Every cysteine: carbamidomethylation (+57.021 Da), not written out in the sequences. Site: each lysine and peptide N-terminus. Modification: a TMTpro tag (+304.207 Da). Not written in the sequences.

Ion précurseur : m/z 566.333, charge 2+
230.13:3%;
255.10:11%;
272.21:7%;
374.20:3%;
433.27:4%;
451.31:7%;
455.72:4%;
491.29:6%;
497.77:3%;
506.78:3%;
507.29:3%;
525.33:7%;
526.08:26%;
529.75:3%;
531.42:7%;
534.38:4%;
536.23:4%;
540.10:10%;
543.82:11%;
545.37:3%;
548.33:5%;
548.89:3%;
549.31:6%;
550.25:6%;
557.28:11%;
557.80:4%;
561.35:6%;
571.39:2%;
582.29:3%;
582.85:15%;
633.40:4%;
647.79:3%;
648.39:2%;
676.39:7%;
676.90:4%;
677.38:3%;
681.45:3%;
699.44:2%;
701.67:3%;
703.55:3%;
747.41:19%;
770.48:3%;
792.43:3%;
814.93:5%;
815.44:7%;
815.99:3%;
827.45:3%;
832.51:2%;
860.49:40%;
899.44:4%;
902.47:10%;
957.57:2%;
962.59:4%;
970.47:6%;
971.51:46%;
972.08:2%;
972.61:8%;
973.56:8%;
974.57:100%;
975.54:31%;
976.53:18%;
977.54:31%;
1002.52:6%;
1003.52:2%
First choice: GAQWIPR
Confidence: 50%
Close rivals: GAQWLPR [50%]
The sequence fits with Ile and with Leu.
Fragment ions (best match):
y2	272.21
y4	571.39
y5	699.44
y6	770.48
b2	433.27
b3	561.35
b4	747.41
b5	860.49
b6	957.57
y2-NH3	255.10
p-H2O²⁺	557.28

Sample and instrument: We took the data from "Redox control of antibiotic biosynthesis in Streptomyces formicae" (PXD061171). Sample origin: Streptomyces formicae. Recorded for this sample: material: whole-cell biomass; medium: SFM agar; time: 5 days growth. Protein cleavage by trypsin. Instrument and fragmentation method: Orbitrap Eclipse, CID. Fragment tolerance: 0.5 m/z.